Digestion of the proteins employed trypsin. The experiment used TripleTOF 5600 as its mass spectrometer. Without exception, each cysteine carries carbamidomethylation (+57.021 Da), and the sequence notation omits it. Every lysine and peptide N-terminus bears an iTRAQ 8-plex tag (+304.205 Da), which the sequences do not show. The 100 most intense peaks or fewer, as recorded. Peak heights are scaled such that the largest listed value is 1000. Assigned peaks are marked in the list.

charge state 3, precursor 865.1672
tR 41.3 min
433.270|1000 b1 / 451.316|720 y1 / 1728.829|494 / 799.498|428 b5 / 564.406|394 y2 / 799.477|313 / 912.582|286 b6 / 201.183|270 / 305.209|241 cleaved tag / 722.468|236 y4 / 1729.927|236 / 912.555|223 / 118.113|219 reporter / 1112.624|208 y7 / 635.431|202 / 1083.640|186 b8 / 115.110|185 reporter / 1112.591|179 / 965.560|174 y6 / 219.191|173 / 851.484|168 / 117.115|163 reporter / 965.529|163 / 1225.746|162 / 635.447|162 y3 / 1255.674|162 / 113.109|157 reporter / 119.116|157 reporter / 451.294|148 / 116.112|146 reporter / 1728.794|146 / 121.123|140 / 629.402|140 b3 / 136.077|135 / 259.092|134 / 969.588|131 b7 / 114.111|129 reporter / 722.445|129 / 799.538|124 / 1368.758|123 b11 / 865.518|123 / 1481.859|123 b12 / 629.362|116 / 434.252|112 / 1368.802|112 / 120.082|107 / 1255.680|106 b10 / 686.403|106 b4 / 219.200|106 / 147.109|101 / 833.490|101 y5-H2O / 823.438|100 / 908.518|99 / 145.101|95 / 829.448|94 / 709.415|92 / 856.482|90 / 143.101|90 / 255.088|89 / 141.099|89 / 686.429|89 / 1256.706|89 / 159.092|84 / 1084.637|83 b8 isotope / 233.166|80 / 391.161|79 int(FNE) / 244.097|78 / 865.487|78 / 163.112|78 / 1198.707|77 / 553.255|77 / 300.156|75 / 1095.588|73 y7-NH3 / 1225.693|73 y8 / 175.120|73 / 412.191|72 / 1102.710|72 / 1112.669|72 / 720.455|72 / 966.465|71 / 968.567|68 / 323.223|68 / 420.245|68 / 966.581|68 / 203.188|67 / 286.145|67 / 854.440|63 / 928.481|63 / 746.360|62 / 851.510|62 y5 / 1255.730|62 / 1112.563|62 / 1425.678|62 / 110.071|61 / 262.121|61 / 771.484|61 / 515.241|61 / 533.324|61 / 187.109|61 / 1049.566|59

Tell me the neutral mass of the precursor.
2592.480 Da, found by subtracting 1.00728 from the m/z and multiplying the difference by 3.

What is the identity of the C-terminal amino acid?
Lysine (K)

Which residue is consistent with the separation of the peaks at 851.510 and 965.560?
For a gap of 114.050, the match is asparagine (N), with residue mass 114.043.

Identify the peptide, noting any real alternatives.
1) QPVGIIGNN(+0.98)GILFNESALK (95%)

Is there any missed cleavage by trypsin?
No, none.

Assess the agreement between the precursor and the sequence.
Calculated m/z: 865.1652; error: +2.4 ppm.

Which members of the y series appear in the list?
y1, y2, y3, y4, y5, y6, y7 and y8.

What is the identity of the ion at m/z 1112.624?
m/z 1112.624 corresponds to y7, i.e. the last 7 residues (FNESALK), charge 1+.